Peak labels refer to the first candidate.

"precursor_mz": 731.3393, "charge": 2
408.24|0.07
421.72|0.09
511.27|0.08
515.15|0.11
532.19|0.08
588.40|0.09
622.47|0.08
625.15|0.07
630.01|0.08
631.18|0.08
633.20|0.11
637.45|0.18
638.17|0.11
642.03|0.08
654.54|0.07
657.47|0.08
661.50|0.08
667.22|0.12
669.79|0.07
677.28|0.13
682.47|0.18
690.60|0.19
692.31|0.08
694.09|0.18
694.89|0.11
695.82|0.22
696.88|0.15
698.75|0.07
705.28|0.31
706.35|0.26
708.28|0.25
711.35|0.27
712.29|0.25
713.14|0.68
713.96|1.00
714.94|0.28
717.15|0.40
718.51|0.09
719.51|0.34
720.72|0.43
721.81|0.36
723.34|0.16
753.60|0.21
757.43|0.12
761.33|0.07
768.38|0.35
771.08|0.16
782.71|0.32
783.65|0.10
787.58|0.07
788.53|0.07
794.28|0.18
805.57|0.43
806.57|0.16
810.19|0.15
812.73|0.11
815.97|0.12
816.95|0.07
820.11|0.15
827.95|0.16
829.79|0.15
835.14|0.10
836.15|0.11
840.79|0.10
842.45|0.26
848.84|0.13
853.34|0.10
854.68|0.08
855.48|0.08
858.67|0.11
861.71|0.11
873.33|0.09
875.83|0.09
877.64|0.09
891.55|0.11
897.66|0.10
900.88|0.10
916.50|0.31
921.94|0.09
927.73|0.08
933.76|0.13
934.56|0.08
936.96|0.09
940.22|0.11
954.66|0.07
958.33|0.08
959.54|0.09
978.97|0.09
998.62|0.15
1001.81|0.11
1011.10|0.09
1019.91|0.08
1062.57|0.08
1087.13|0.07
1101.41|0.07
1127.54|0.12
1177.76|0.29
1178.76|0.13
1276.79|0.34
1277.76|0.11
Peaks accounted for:
ion	m/z
y9++	532.19
y11-H2O++	630.01
b6	657.47
y7-H2O	787.58
y7	805.57
y7 iso1	806.57
y8	933.76
b9	998.62
y9	1062.57
b10	1127.54
y10	1177.76
y10 iso1	1178.76
y11	1276.79
y11 iso1	1277.76
Top candidate: GKVDEQPEDESTK
Match probability: 0.90
Modifications: none
Theoretical neutral mass: 1460.6631 Da
Mass error: +0.7 ppm
Intensity explained: 14%
Cleavages seen: 7 of 12
Neutral mass: 1460.664 Da
Residues the ladder does not order: G1-K2, P7-D9, S11-K13

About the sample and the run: Species sampled: Selaginella moellendorffii. Sample details: run type: fraction series; material: green tissue; extract: native protein extract, size exclusion chromatography; fraction: SEC fraction 04. Digested with trypsin. The experiment used Orbitrap Fusion Lumos as its mass spectrometer. Fragment m/z values are accurate only to about 0.5.